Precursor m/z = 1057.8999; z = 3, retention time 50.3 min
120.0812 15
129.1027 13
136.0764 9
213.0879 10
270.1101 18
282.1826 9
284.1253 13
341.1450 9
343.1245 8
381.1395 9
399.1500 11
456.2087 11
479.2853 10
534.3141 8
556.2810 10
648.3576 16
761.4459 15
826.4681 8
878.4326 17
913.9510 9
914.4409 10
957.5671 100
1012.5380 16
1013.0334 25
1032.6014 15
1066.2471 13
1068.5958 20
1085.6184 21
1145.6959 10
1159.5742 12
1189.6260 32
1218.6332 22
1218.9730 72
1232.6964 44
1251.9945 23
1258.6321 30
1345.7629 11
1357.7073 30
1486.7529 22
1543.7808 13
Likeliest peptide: APLLFMAHYDVVEGPDALFQPVLSDSVLK (90%)
Mods: none; Molecular formula: C148H227N33O42S; Calculated monoisotopic mass: 3170.6362 Da; Precursor mass error: +13.1 ppm; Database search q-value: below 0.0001; Taxon: Nitratidesulfovibrio vulgaris
Fragment assignments:
120.0812 15 imm. F
129.1027 13 y1-H2O
136.0764 9 imm. Y
213.0879 10 PD internal
270.1101 18 GPD internal
282.1826 9 b3
284.1253 13 EGP internal
341.1450 9 GPDA internal
343.1245 8 none
381.1395 9 none
399.1500 11 none
456.2087 11 none
479.2853 10 y9^2
534.3141 8 y10-H2O^2
556.2810 10 none
648.3576 16 y6
761.4459 15 y7
826.4681 8 none
878.4326 17 b16^2
913.9510 9 b17^2
914.4409 10 none
957.5671 100 y9
1012.5380 16 none
1013.0334 25 none
1032.6014 15 none
1066.2471 13 none
1068.5958 20 y10-NH3
1085.6184 21 y10
1145.6959 10 none
1159.5742 12 b10
1189.6260 32 none
1218.6332 22 none
1218.9730 72 none
1232.6964 44 y11
1251.9945 23 none
1258.6321 30 b11
1345.7629 11 y12
1357.7073 30 b12
1486.7529 22 b13
1543.7808 13 b14

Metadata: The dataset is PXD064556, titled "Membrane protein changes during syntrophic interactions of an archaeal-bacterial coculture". Organisms in this study: Nitratidesulfovibrio vulgaris str. Hildenborough and Methanococcus maripaludis S2. The sample: material: whole cells; medium: CCMA medium, anaerobic, 37 °C; time: stationary phase. Protein digestion was performed with trypsin. The measurements used Orbitrap Exploris 480 as the mass spectrometer and HCD for fragmentation.